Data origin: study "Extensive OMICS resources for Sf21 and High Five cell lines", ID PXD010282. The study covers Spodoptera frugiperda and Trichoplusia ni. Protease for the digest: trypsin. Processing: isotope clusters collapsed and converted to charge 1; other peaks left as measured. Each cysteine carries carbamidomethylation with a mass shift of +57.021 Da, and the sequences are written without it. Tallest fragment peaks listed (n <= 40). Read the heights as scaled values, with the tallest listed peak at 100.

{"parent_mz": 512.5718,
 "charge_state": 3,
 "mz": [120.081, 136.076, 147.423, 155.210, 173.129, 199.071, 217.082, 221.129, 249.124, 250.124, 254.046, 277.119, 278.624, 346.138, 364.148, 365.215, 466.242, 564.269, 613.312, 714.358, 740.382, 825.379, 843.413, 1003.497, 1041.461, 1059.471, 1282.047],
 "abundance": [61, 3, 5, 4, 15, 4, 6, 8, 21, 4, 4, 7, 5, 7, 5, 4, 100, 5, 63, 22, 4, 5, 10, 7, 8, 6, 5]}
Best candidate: FESISEETFGSFR - 0.99
Molecular formula: C69H98N16O24
Mass error: -0.3 ppm
Backbone bonds with an ion: 8 of 12
Protein match: Brain tumor protein-like (LOC113508404, A0A7E5X1Z5)
Position in protein: 366-378
Precursor neutral mass: 1534.694 Da
Residues whose order the peaks leave open: F1-E2, G10-R13
Fragment ions: 466.242 [y4] | 613.312 [y5] | 714.358 [y6] | 843.413 [y7] | 1059.471 [y9] | 277.119 [b2] | 364.148 [b3] | 564.269 [b5] | 825.379 [y7-H2O] | 1041.461 [y9-H2O] | 346.138 [b3-H2O] | 249.124 [a2] | 199.071 [int(ES-H2O)] | 217.082 [int(ES)] | 120.081 [imm F]